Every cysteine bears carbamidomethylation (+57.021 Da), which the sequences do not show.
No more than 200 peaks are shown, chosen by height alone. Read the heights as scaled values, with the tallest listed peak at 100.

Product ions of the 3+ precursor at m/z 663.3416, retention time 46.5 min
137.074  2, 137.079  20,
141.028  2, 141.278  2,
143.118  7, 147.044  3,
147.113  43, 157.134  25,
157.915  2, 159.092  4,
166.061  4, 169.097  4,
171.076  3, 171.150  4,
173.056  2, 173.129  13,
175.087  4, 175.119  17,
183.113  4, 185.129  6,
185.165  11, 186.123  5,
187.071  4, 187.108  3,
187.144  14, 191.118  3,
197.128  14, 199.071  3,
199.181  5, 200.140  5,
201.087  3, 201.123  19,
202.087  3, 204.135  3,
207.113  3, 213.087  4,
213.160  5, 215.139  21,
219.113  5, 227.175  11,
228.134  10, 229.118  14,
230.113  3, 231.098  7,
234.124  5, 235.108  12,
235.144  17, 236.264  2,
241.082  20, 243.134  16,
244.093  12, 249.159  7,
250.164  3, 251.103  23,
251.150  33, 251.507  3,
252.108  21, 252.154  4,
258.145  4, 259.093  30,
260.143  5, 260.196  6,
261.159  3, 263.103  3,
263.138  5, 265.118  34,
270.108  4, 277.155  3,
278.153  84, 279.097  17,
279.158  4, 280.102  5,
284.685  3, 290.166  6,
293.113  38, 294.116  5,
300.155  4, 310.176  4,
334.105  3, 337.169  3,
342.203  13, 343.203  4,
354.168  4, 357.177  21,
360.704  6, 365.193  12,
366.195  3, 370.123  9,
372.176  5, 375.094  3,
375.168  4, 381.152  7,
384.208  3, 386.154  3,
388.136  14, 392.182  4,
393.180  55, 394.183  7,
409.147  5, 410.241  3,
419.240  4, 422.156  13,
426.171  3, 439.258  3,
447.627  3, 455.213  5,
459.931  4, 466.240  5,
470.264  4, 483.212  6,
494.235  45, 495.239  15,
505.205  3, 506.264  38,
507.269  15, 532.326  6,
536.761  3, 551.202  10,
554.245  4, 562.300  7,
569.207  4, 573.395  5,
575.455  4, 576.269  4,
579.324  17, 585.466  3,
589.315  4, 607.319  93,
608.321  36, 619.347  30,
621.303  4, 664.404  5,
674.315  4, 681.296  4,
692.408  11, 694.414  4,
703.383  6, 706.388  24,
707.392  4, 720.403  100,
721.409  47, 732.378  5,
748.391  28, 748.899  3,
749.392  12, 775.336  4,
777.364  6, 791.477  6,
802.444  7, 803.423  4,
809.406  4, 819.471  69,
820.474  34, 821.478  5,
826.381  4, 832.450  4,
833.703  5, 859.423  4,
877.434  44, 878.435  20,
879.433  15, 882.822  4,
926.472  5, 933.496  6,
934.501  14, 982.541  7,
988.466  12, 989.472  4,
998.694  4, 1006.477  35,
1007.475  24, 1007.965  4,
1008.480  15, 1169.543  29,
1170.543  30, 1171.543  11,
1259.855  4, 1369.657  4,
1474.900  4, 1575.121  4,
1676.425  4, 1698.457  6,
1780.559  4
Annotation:
mz,ion
147.113,y1
278.153,y2
393.180,y3
506.264,y4
619.347,y5
310.176,y5^2
748.391,y6
877.434,y7
1006.477,y8
1169.543,y9
251.150,b2
365.193,b3
494.235,b4
607.319,b5
720.403,b6
360.704,b6^2
819.471,b7
410.241,b7^2
982.541,b8
1369.657,b11
260.143,y2-18
375.168,y3-18
859.423,y7-18
988.466,y8-18
576.269,y9-18^2
589.315,b5-18
703.383,b6-17
802.444,b7-17
466.240,a4
579.324,a5
692.408,a6
791.477,a7
185.165,LV-28 internal
199.181,LL-28 internal
201.123,LD-28 internal
213.160,LV internal
215.139,EL-28 internal
227.175,LL internal
229.118,LD internal
231.098,EE-28 internal
235.144,VY-28 internal
241.082,EE-18 internal
243.134,EL internal
244.093,NE internal
252.108,HN internal
259.093,EE internal
263.138,VY internal
265.118,YE-28 internal
293.113,YE internal
342.203,ILD internal
354.168,EEI-18 internal
357.177,NEL internal
370.123,EEE-18 internal
372.176,EEI internal
381.152,HNE internal
388.136,EEE internal
392.182,VYE internal
422.156,YEE internal
470.264,NELL internal
551.202,YEEE internal
252.154,b2 iso1
279.158,y2 iso1
294.116,YE internal iso1
343.203,ILD internal iso1
366.195,b3 iso1
394.183,y3 iso1
495.239,b4 iso1
507.269,y4 iso1
608.321,b5 iso1
721.409,b6 iso1
749.392,y6 iso1
820.474,b7 iso1
821.478,b7 iso2
878.435,y7 iso1
879.433,y7 iso2
989.472,y8-18 iso1
1007.475,y8 iso1
1008.480,y8 iso2
1170.543,y9 iso1
1171.543,y9 iso2
Likeliest peptide: LHNELLVYEEEILDMK
Match confidence: confident, 99%
Other candidates: none
Formula: C89H142N20O29S
Error: +2.9 ppm
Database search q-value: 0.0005
Protein match: dCTP deaminase, dUMP-forming (dcd, L7VGK5)
Species: Thermoclostridium stercorarium

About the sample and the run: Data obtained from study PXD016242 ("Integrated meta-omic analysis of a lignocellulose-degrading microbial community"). Sample conditions: organism: SEM1b microbial consortium (Ruminiclostridium thermocellum, Coprothermobacter proteolyticus, Methanothermobacter thermautotrophicus and others); material: cells from culture; medium: spruce cellulose medium; time: 13 h. Digestion was done with trypsin. The instrument was Q Exactive, and the fragmentation method was HCD.